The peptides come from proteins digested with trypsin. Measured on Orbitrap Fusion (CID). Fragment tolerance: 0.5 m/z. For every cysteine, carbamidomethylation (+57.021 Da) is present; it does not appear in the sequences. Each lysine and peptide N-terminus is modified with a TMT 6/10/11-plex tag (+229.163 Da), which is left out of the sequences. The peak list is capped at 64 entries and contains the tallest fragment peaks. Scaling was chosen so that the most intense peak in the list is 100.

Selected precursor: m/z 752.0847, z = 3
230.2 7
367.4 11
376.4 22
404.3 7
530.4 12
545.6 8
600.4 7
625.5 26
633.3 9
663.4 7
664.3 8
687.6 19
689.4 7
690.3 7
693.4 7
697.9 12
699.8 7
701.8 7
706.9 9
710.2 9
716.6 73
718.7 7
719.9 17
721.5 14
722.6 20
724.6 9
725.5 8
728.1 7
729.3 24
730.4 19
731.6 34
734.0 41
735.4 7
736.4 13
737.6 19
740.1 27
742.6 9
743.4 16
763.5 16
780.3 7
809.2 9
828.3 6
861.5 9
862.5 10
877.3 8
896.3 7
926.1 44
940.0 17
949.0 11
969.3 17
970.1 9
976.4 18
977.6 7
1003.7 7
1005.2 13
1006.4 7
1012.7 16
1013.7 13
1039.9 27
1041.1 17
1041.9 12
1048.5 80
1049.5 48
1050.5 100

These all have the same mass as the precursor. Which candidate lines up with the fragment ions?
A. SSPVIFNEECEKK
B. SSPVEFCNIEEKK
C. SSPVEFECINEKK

Candidate C, SSPVEFECINEKK.

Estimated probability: 99%
Fragment ions:
m/z 926.1: y11^2
m/z 625.5: y6^2
m/z 729.3: b5
m/z 376.4: y1
m/z 976.4: y4
m/z 969.3: y12^2
m/z 940.0: b12^2
m/z 763.5: y8^2
m/z 367.4: y2^2
m/z 862.5: y3
m/z 545.6: y5^2
m/z 877.3: y10^2
m/z 404.3: b2
m/z 600.4: b4